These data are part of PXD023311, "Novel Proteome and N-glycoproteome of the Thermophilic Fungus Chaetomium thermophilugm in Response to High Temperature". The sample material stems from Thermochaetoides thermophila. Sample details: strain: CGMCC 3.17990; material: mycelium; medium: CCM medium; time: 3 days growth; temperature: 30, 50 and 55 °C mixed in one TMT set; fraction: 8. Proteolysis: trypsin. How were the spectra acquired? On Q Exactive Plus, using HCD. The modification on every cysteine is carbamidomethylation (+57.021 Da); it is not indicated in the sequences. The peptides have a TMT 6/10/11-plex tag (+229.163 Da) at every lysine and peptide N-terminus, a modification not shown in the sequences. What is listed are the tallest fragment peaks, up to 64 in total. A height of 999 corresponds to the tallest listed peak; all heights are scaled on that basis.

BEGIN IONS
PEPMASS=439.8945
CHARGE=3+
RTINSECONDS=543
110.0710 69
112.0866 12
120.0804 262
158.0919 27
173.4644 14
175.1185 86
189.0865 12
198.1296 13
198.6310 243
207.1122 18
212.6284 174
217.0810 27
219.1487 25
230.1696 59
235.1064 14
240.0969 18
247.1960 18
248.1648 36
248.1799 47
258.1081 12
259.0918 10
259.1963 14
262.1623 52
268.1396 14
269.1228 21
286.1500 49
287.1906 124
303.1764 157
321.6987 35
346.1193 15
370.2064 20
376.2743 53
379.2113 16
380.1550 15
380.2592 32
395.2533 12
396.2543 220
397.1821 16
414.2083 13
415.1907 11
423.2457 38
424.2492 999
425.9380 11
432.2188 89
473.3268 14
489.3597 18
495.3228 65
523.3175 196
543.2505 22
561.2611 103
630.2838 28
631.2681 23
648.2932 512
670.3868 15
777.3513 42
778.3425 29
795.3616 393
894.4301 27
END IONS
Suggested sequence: GHVFSEEQR
Estimated confidence: near certain
Mods: only the fixed ones
Precursor mass error: -4.5 ppm
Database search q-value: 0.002
Protein: Elongation factor 2 (CTHT_0033570, G0S5T7)
Position in protein: 754-762
Species: Chaetomium thermophilum
Measured neutral mass: 1316.662 Da
Order taken from the database: none
What each peak is: b2 424.2492; y5 648.2932; y6 795.3616; imm(F) 120.0804; a2 396.2543; b3 523.3175; b2^2+ 212.6284; y2 303.1764; b1 287.1906; y4 561.2611; y3 432.2188; y1 175.1185; imm(H) 110.0710; a3 495.3228; tag ion 230.1696; b3^2+ 262.1623; y2-NH3 286.1500; y6-H2O 777.3513; y5-H2O 630.2838; y7 894.4301; int SE 217.0810; y1-NH3 158.0919; y5-NH3 631.2681; y4-H2O 543.2505; b5-H2O^2+ 370.2064; int EQ-H2O 240.0969; int FS-CO 207.1122; b5^2+ 379.2113; b4 670.3868; int FS 235.1064; a1 259.1963; y3-H2O 414.2083; int SE-CO 189.0865; imm(R-NH3) 112.0866; int EQ 258.1081; y3-NH3 415.1907; int EE 259.0918